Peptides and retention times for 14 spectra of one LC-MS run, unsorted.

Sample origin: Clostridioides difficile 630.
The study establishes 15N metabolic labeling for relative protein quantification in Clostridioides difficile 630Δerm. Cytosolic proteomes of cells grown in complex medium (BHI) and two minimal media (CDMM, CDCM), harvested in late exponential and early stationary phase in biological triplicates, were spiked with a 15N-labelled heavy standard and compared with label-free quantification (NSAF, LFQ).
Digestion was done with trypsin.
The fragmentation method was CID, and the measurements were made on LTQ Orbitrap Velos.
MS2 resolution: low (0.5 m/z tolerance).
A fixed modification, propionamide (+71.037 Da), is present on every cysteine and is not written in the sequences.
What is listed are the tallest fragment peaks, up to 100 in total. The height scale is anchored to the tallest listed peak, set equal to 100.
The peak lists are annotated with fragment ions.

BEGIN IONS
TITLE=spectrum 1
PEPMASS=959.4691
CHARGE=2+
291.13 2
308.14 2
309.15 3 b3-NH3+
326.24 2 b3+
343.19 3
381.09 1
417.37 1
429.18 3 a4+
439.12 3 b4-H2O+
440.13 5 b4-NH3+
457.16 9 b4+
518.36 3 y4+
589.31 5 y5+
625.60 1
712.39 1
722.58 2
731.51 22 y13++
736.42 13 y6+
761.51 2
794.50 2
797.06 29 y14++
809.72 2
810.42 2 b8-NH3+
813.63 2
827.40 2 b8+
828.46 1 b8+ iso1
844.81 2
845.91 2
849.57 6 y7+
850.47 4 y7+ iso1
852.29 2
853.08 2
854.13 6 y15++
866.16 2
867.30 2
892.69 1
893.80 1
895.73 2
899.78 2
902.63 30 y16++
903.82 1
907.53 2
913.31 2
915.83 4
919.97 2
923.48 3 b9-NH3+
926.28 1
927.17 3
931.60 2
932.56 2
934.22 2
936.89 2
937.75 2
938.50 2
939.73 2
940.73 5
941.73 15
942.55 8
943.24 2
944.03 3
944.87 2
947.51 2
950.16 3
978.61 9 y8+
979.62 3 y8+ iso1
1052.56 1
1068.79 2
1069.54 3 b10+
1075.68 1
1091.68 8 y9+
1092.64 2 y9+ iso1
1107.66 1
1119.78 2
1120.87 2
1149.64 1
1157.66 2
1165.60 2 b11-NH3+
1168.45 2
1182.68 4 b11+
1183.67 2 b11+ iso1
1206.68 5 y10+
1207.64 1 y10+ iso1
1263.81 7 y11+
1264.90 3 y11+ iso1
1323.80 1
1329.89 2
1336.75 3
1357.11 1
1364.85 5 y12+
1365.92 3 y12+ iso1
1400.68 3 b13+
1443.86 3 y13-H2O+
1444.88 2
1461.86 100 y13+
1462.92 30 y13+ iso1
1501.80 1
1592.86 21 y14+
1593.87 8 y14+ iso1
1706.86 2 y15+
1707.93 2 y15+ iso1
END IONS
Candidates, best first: {"NPNMPTGDIEIFATELR": "99%"}
Eluted at 74.6 min

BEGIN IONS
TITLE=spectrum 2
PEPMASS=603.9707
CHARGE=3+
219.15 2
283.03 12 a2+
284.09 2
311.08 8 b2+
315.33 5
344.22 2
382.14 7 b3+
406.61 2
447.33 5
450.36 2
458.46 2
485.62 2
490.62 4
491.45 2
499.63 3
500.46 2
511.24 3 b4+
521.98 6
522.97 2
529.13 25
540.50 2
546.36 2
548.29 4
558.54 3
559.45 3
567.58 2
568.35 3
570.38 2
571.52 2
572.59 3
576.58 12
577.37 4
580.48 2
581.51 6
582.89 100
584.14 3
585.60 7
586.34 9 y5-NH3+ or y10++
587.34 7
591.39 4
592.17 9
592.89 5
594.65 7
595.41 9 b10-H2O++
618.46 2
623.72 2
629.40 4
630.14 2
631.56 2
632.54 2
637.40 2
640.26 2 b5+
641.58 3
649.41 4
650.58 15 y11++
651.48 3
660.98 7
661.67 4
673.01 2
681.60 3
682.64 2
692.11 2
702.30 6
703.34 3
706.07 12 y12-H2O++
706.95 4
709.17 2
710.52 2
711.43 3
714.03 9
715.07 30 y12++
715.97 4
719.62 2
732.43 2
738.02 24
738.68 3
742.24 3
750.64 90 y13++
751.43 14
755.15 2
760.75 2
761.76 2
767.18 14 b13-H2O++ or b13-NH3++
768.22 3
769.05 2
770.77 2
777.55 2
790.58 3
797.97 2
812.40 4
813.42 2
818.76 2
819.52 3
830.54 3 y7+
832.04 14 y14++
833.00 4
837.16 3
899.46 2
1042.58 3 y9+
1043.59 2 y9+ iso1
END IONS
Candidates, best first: {"M[Oxidation]YAEEKPDQVTEIIK": "99%"}
Eluted at 52.1 min

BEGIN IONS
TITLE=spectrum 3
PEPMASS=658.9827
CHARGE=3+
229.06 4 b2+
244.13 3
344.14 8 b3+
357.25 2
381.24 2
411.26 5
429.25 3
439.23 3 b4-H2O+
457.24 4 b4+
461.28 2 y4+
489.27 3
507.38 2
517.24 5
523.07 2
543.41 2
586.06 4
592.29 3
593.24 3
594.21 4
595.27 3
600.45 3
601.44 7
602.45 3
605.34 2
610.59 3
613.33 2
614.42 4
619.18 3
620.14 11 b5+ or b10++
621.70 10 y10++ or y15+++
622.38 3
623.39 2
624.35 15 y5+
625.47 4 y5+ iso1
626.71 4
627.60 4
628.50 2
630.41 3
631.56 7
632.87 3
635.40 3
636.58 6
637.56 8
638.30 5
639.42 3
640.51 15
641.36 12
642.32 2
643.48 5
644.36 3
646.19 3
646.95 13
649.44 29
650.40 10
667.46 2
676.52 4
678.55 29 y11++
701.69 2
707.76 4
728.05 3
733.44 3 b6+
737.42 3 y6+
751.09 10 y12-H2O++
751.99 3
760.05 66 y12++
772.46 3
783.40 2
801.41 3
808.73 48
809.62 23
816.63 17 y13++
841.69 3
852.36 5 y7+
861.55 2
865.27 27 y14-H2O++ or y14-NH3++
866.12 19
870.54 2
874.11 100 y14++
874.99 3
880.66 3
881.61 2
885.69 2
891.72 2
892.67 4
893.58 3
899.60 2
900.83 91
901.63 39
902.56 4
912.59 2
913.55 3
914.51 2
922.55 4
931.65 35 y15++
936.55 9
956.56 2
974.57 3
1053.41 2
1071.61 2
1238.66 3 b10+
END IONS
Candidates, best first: {"LDDLYIM[Oxidation]DKDIYENAK": "99%"}
Eluted at 59.9 min

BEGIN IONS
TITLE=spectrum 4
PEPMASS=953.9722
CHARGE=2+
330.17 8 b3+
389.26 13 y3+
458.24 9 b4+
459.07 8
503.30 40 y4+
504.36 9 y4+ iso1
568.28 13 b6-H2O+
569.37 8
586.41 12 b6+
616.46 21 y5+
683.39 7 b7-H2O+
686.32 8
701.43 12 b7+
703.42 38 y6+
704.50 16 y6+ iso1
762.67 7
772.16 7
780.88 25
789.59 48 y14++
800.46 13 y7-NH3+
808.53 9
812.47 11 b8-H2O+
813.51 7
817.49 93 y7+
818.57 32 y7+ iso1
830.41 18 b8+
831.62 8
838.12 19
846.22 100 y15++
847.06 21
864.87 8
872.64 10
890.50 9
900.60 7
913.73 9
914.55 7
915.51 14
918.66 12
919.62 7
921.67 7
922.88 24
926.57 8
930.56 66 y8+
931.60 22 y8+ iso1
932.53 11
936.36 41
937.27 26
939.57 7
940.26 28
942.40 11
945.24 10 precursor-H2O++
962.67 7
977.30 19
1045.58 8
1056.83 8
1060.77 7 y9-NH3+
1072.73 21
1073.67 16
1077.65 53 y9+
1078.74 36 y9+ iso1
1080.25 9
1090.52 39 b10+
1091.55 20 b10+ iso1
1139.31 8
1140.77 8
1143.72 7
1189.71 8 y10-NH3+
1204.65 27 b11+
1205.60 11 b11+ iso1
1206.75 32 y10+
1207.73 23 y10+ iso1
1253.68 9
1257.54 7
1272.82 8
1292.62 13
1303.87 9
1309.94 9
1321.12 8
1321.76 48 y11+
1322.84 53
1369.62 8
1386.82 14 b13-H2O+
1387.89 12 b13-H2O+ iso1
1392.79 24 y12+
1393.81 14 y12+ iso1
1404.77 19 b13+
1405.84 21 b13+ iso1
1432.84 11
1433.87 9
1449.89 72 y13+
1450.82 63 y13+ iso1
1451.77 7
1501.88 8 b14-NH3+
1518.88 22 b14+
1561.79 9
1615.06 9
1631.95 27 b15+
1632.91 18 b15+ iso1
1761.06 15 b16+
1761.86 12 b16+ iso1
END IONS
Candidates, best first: {"SELQGADEFLNSLNIEK": "99%"}
Eluted at 75.8 min

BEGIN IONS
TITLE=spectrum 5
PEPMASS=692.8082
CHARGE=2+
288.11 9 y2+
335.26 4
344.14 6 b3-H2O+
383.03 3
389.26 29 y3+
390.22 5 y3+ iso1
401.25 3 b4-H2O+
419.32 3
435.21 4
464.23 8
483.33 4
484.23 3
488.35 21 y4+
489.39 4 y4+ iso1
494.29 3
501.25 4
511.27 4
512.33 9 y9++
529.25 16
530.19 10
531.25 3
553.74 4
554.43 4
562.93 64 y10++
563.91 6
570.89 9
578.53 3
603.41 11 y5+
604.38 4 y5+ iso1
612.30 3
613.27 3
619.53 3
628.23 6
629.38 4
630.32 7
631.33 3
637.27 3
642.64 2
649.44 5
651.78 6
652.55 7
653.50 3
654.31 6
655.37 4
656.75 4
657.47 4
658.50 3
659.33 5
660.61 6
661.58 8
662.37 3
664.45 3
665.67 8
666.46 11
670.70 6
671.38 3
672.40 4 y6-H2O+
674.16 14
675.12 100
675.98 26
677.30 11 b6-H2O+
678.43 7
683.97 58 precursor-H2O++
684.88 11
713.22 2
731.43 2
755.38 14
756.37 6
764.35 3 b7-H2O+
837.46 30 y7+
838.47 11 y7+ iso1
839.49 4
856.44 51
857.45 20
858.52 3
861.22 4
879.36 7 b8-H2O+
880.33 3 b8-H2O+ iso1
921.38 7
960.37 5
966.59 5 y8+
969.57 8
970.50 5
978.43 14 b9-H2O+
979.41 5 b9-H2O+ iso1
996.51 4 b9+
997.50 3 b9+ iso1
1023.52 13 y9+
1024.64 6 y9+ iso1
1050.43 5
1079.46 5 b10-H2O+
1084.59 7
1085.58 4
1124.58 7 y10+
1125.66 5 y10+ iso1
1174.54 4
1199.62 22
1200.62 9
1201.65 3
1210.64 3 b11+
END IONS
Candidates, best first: {"EMTGEM[Oxidation]SDVTLR": "99%"}
Eluted at 34.1 min

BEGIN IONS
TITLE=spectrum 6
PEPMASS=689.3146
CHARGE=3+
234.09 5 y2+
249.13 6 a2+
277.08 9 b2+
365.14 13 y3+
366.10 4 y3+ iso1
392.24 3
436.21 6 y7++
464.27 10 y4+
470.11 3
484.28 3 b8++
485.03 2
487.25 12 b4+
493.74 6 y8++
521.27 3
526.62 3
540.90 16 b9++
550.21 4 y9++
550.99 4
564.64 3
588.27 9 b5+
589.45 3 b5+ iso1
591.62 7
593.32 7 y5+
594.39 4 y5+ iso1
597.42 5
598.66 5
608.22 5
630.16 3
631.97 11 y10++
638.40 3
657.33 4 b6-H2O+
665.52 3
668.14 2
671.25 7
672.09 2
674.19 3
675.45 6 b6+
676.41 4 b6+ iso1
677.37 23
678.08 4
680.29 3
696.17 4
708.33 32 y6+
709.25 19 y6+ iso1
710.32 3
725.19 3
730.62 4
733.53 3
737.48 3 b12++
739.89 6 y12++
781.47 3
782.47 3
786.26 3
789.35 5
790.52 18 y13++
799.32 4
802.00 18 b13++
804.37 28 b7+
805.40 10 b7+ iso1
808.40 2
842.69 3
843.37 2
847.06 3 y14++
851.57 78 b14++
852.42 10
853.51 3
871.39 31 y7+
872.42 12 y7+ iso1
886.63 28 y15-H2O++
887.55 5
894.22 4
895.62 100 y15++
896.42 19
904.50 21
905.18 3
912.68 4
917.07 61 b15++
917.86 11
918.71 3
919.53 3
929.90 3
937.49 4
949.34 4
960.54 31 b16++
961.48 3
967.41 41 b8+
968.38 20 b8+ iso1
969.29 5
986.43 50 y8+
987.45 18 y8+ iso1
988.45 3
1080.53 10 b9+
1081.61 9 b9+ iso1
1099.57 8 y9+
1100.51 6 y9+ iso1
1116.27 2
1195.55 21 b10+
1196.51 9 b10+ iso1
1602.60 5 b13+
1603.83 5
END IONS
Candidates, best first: {"FEPITSEYLDYDEVMSK": "99%"}
Eluted at 70.8 min

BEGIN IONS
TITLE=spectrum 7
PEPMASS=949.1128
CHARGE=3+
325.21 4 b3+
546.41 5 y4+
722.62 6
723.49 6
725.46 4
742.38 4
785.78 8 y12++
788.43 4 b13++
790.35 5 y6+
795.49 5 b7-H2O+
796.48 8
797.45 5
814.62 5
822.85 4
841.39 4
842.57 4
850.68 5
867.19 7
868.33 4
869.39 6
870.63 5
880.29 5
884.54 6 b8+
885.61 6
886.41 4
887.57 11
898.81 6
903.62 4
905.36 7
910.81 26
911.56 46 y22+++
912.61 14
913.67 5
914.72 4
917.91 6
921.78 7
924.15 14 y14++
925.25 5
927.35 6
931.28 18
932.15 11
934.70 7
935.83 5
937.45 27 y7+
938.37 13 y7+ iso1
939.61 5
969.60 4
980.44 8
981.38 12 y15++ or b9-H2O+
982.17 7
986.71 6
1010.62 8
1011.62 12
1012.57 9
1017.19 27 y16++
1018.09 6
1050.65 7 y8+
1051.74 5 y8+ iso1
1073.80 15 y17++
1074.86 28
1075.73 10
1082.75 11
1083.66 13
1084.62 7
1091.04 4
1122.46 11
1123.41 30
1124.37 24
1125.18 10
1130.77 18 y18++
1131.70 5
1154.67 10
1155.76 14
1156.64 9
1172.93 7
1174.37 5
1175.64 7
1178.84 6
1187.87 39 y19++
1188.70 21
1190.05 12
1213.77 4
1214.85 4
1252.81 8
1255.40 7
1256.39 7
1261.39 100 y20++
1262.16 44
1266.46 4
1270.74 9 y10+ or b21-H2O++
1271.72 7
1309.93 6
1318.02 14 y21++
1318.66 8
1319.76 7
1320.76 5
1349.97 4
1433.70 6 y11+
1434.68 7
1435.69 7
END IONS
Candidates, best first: {"NPIFNNIADFEHYGYLFEDEEIR": "99%"}
Eluted at 83.2 min

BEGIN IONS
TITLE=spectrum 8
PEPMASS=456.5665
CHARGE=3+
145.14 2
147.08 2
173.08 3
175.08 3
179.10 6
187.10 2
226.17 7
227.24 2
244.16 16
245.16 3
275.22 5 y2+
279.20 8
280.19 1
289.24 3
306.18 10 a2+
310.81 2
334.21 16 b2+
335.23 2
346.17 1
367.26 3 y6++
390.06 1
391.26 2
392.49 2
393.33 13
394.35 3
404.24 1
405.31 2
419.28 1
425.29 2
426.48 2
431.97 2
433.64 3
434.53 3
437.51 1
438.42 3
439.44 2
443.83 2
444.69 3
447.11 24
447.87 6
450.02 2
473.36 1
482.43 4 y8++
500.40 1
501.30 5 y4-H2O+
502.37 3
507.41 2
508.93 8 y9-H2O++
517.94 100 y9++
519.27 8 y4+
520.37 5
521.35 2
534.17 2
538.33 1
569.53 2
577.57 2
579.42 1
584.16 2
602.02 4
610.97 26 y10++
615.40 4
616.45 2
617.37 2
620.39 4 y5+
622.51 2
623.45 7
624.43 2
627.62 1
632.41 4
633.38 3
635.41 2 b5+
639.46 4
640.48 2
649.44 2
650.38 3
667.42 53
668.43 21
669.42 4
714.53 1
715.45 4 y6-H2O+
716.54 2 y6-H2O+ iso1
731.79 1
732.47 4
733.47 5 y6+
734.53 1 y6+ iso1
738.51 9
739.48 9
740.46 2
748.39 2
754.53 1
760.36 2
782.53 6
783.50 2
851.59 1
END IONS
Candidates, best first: {"FWATELTEDKK": "99%"}
Eluted at 51.9 min

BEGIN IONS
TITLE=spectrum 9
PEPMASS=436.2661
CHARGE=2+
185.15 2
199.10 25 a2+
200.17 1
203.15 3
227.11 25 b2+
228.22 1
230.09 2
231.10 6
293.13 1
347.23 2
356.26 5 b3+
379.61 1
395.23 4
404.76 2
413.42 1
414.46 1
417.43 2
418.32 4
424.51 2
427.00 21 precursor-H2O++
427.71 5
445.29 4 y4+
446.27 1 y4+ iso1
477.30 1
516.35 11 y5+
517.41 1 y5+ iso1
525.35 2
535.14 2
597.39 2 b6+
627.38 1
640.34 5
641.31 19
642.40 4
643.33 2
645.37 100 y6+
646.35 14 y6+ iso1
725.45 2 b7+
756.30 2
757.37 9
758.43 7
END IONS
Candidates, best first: {"IIEAGIQK": "99%"}
Eluted at 26.5 min

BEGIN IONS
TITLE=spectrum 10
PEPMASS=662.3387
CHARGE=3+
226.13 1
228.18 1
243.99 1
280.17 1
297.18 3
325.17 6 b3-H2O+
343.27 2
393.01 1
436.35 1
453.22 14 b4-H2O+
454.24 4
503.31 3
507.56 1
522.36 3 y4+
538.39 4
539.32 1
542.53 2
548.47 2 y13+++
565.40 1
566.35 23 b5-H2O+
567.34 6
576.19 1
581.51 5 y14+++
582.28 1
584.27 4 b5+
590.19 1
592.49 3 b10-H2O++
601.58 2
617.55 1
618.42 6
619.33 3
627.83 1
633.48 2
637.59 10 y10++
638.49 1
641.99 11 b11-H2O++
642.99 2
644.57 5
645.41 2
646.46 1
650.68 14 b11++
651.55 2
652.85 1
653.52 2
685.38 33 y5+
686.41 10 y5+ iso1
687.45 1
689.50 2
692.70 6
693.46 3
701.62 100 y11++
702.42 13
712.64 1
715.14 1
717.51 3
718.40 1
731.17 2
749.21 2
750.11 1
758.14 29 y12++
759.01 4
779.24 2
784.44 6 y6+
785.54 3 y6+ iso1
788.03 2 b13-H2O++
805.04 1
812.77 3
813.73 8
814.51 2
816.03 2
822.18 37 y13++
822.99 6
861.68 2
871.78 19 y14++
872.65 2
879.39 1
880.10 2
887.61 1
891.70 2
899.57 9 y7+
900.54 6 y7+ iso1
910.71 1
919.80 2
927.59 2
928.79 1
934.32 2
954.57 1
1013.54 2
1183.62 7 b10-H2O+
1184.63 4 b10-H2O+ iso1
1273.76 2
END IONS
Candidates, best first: {"ENVQIKPYNDVYEFVK": "99%"}
Eluted at 74.7 min

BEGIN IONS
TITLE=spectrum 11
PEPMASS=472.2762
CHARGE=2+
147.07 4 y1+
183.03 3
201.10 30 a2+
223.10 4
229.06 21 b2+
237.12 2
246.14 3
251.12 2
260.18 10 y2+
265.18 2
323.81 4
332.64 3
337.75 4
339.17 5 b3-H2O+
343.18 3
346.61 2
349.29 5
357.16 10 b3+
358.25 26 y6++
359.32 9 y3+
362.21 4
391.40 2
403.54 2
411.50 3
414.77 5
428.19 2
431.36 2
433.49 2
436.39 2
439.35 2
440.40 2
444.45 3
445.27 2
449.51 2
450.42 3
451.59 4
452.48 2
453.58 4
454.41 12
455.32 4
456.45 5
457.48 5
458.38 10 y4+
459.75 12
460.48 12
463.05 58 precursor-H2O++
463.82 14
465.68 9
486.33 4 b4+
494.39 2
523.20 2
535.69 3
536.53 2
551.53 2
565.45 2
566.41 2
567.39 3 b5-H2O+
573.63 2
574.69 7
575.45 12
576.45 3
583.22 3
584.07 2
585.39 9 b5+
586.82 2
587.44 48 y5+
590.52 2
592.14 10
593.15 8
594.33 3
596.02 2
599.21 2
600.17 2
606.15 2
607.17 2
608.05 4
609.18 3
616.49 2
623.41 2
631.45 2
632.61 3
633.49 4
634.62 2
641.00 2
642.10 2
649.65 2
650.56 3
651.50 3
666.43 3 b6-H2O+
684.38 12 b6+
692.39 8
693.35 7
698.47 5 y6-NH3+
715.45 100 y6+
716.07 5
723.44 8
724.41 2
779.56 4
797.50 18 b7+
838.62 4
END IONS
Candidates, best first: {"DLQEVVLK": "99%"}
Eluted at 47.6 min

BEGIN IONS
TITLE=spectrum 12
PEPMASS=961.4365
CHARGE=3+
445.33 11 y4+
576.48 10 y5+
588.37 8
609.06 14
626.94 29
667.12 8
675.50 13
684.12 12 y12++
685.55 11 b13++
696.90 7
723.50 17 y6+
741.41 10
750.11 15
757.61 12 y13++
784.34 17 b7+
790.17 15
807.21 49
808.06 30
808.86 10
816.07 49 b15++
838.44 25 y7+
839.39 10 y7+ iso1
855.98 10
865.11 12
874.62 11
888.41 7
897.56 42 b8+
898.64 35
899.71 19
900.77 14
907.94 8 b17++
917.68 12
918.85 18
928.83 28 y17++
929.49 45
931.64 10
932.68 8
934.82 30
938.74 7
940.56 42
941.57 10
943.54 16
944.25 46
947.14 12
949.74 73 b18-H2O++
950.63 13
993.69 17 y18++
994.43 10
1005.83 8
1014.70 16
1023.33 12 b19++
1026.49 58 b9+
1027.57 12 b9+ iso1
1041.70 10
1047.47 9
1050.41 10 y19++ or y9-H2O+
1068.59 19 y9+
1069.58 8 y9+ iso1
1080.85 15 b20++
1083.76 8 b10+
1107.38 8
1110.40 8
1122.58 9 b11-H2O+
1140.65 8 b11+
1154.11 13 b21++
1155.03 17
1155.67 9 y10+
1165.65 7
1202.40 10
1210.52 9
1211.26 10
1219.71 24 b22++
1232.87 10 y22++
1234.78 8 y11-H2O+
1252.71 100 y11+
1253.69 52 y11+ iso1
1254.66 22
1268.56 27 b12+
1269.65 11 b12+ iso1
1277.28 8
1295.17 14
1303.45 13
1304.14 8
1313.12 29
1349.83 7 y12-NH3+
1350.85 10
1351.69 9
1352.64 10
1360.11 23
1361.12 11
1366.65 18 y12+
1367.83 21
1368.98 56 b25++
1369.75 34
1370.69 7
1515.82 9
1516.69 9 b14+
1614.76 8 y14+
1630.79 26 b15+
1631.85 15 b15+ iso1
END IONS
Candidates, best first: {"DFGVDHIIEGGQTM[Oxidation]NPSTEDFMNAIK": "99%"}
Eluted at 75.4 min

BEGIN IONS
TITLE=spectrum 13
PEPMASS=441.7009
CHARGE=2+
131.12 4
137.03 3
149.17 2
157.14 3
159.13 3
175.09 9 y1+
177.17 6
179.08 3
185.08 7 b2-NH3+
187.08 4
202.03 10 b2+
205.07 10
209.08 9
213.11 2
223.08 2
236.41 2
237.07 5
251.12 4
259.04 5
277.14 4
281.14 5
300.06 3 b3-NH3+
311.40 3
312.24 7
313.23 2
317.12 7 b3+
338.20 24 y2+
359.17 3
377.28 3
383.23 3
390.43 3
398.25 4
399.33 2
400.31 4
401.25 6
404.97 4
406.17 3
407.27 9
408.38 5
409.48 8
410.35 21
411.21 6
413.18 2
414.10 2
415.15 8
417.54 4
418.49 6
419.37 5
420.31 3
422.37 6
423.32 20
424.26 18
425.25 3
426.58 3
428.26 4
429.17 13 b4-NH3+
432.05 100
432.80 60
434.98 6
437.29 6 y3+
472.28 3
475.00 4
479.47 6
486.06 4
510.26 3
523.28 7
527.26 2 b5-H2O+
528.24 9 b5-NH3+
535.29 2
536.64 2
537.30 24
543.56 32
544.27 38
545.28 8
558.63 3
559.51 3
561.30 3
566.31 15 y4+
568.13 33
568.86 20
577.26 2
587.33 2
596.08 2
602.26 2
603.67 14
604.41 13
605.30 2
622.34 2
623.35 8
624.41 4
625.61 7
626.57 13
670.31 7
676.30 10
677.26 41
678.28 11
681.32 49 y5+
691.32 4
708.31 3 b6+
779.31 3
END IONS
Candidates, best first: {"SNDEVYR": "99%"}
Eluted at 18.4 min

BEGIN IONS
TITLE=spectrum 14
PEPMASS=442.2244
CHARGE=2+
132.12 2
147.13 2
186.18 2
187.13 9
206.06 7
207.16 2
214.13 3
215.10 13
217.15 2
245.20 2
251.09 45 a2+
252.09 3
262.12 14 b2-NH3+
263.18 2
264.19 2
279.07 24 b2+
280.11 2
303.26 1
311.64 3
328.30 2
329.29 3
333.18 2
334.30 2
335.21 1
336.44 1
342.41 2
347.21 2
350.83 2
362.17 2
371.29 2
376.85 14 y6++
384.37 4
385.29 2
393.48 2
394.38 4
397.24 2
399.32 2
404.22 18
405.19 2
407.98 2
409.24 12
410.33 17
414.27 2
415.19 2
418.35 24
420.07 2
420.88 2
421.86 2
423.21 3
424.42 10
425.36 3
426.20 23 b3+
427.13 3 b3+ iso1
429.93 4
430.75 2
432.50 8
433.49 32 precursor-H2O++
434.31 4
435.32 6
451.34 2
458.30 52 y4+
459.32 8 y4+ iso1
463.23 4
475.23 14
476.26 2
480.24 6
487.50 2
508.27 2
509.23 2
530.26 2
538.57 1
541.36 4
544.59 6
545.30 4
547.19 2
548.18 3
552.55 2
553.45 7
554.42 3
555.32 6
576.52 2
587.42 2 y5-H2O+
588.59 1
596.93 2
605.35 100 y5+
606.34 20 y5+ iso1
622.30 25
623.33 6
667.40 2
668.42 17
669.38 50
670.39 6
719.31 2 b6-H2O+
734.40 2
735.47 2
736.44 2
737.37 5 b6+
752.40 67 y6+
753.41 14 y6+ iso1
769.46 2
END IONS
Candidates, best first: {"MFM[Oxidation]PTLK": "95%"}
Eluted at 40.4 min